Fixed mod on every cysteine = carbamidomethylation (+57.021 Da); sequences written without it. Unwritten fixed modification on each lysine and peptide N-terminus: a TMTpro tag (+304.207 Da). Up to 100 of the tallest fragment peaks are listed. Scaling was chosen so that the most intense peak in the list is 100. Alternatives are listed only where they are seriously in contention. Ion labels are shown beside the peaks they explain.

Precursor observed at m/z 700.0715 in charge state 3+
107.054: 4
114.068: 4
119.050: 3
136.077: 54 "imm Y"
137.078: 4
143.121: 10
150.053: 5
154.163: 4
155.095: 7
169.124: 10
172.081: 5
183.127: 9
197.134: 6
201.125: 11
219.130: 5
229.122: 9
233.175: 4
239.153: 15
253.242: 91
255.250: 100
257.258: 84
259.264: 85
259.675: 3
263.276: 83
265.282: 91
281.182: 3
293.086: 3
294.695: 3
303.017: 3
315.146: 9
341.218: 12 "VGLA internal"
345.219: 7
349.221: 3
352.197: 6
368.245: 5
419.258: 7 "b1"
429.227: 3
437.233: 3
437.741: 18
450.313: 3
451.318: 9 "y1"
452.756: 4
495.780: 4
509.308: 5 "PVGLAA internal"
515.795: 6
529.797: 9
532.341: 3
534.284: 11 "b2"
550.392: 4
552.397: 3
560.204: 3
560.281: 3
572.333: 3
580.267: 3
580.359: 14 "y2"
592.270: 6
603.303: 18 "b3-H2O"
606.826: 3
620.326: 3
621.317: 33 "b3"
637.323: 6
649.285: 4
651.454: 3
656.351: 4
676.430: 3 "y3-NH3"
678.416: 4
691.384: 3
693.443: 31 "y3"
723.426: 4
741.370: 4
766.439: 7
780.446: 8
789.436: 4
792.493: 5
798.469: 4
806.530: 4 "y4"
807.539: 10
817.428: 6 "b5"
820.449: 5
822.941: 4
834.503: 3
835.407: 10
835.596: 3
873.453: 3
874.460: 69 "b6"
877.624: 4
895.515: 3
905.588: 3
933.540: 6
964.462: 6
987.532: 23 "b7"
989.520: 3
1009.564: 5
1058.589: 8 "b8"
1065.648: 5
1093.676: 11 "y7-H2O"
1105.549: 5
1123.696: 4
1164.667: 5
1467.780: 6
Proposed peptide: NDSPVGLAAYILEK (confidence 99%)
Elemental formula: C83[13C]14H158N18[15N]4O28; Monoisotopic mass: 2097.1967 Da; Precursor error: -1.9 ppm; Intensity explained: 25%; Backbone bonds with an ion: 11 of 13; Neutral mass: 2097.193 Da; Order not shown by the fragments: P4-V5, A9-Y10

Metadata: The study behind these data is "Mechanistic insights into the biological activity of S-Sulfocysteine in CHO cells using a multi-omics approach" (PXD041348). Species sampled: Cricetulus griseus. Recorded for this sample: run type: fraction series; strain: CHO-K1 GS; material: cells; extract: tryptic peptides, high pH reversed-phase fraction; fraction: fraction 3. Cleavage enzyme: trypsin. The peptides were measured on timsTOF Pro.